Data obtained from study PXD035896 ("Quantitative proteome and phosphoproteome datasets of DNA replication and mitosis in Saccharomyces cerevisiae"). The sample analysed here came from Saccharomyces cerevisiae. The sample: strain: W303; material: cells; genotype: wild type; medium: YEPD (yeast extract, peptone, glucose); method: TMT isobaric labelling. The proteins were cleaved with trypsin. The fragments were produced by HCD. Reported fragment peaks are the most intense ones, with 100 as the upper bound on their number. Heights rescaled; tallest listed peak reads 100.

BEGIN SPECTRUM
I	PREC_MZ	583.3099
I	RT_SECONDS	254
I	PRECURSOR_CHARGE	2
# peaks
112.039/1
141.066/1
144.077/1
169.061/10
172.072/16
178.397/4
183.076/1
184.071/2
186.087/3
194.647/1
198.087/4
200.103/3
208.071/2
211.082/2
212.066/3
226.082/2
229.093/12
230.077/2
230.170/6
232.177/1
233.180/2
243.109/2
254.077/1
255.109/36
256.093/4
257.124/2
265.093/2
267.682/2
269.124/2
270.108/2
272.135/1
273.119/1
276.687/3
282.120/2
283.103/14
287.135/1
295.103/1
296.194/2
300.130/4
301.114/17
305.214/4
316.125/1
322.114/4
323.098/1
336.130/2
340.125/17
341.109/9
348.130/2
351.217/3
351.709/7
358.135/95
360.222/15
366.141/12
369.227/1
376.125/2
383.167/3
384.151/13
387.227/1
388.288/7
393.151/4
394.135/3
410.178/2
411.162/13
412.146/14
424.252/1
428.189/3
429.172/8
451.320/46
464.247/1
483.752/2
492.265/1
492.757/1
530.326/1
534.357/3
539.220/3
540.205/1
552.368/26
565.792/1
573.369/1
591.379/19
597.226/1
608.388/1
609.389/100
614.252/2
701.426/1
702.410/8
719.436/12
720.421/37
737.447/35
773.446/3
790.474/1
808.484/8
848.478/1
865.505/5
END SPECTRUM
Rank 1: (ac)-SGNGAQGTK(tmtpro)
Conf.: 99%
Modifications: acetylation on the N-terminus and a TMTpro tag on K9
Molecular formula: C41[13C]7H81N13[15N]2O18
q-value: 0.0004
Taxon: Saccharomyces cerevisiae
Neutral mass: 1164.605 Da
Order taken from the database: S1-N3
Peak assignments: 144.077 is internal-GN-CO, 169.061 is b2-H2O, 172.072 is internal-GN, 186.087 is internal-QG, 200.103 is internal-AQ, 229.093 is internal-GNG, 243.109 is internal-NGA, 257.124 is internal-GAQ, 269.124 is internal-QGT-H2O, 273.119 is a3, 283.103 is b3-H2O, 287.135 is internal-QGT, 300.130 is internal-GNGA, 301.114 is b3, 305.214 is intact tag, 340.125 is b4-H2O, 341.109 is b4-NH3, 358.135 is b4, 360.222 is y4-H2O^2, 369.227 is y4^2, 411.162 is b5-H2O, 412.146 is b5-NH3, 424.252 is y6-H2O^2, 429.172 is b5, 451.320 is y1, 534.357 is y2-H2O, 539.220 is b6-H2O, 540.205 is b6-NH3, 552.368 is y2, 591.379 is y3-H2O, 597.226 is b7-NH3, 609.389 is y3, 614.252 is b7, 719.436 is y4-H2O, 720.421 is y4-NH3, 737.447 is y4, 790.474 is y5-H2O, 808.484 is y5, 848.478 is y6-NH3, 865.505 is y6